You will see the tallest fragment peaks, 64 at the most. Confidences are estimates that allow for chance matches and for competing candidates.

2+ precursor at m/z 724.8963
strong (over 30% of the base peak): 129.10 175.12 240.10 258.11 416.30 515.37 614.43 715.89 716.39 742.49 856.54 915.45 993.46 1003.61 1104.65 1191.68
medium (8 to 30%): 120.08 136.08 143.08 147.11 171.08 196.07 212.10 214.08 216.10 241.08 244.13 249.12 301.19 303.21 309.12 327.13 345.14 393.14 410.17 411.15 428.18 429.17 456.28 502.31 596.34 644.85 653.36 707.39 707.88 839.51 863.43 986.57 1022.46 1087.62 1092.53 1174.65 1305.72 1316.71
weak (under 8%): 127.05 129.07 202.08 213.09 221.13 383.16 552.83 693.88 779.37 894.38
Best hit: (ac)-TNSTFNQVVLKR
Confidence: 0.85
Theoretical neutral mass: 1447.7783 Da; Bonds covered: 11 of 11; Neutral mass: 1447.778 Da; Residues the ladder does not order: none
Labelled peaks: Imm-F 120.08, y1 175.12, int NS 202.08, b2-H2O 240.10, b2-NH3 241.08, int TF 249.12, b2 258.11, y2 303.21, b3-H2O 327.13, b3 345.14, y3 416.30, b4-H2O 428.18, b4-NH3 429.17, y8++ 502.31, y4 515.37, y9++ 552.83, y10++ 596.34, y5 614.43, y11-NH3++ 644.85, y11++ 653.36, precursor-H2O++ 715.89, precursor-NH3++ 716.39, y6 742.49, y7-NH3 839.51, y7 856.54, y8-NH3 986.57, y8 1003.61, y9-NH3 1087.62, y9 1104.65, y10-NH3 1174.65, y10 1191.68, y11 1305.72

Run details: The sample was obtained from Homo sapiens. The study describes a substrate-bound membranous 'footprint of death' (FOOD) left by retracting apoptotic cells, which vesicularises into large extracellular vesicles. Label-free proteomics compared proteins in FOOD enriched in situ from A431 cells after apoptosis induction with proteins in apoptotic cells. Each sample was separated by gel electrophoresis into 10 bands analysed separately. Sample conditions: strain: A431; treatment: BH3-mimetic cocktail (ABT-737 plus S63845); dose: 2.5 µM ABT-737, 0.5 µM S63845. Peptides were produced with trypsin as the protease. Which instrument and fragmentation? Orbitrap Eclipse and HCD.